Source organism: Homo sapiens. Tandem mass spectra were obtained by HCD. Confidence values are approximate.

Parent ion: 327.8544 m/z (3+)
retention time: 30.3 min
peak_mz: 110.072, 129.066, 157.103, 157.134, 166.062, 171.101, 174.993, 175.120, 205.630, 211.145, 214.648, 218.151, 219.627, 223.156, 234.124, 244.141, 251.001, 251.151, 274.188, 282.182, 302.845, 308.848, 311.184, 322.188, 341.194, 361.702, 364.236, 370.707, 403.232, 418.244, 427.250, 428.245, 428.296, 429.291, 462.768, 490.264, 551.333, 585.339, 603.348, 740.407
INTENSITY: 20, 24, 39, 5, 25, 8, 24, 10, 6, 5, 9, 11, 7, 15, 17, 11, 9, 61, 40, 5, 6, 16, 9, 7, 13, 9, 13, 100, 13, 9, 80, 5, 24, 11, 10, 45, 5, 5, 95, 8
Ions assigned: 110.07 (imm. H), 129.07 (b2), 175.12 (y1), 223.16 (int(IH-CO)), 251.15 (int(IH)), 274.19 (y2), 308.85 (y8^3), 322.19 (int(AIH)), 361.70 (y6-H2O^2), 364.24 (int(IHL)), 370.71 (y6^2), 403.23 (y3), 418.24 (y7-H2O^2), 427.25 (y7^2), 462.77 (y8^2), 490.26 (y4), 585.34 (y5-H2O), 603.35 (y5), 740.41 (y6)
Best match: GAIHLSEVR
Probability: 99%
Next best: none
Share of listed intensity explained: 69% | Cleavages seen: 8 of 8 | Species: Homo sapiens | Observed mass: 980.541 Da